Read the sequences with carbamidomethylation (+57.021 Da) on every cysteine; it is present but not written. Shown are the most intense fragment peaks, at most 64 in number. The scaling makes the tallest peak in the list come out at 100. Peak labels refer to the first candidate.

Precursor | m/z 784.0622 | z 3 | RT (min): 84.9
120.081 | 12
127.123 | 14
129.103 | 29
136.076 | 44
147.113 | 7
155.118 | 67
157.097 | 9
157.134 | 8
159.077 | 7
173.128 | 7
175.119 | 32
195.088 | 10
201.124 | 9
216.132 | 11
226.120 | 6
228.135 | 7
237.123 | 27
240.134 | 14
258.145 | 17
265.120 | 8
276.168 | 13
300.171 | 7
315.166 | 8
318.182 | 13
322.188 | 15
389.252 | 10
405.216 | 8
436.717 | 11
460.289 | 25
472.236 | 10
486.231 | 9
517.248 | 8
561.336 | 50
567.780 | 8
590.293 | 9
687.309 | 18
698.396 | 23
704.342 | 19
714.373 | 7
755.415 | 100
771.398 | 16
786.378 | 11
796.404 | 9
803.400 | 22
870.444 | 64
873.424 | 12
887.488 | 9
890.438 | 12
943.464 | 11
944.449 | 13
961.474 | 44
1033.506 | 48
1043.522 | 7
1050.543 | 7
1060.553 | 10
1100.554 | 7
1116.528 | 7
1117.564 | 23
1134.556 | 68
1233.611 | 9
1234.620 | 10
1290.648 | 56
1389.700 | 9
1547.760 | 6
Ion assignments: 127.123 a1 | 129.103 int VG-CO | 136.076 imm. Y | 155.118 b1 | 157.097 int VG | 159.077 int SA | 173.128 int VT-CO | 175.119 y1 | 195.088 int GH | 201.124 int VT | 228.135 int AVG | 237.123 int TY-CO | 240.134 int VSA-H2O | 258.145 int VSA | 265.120 int TY | 276.168 y2 | 300.171 b2-H2O | 315.166 int SAVG | 318.182 b2 | 389.252 y3 | 405.216 b3 | 436.717 b8-H2O²⁺ | 460.289 y4 | 472.236 b9-H2O²⁺ | 561.336 y5 | 567.780 y10²⁺ | 590.293 b5 | 687.309 b6-NH3 | 698.396 y6 | 704.342 b6 | 755.415 y7 | 786.378 b7-NH3 | 803.400 b7 | 870.444 y8 | 890.438 b8 | 943.464 b9-H2O | 944.449 b9-NH3 | 961.474 b9 | 1033.506 y9 | 1043.522 b10-NH3 | 1060.553 b10 | 1117.564 b11 | 1134.556 y10 | 1233.611 y11 | 1234.620 y11 iso1 | 1290.648 y12 | 1389.700 y13
Assignment: (+26)-KYSQGNVSAVGVTYDGHTALTR (good)
Mods: an acetaldehyde adduct on the N-terminus
Precursor mass error: -2.8 ppm
Backbone bonds with an ion: 20 of 21
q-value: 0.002
Precursor neutral mass: 2349.165 Da
Stretches of unproven order: Q4-G5

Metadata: Cleavage enzyme: trypsin. Run on Q Exactive HF.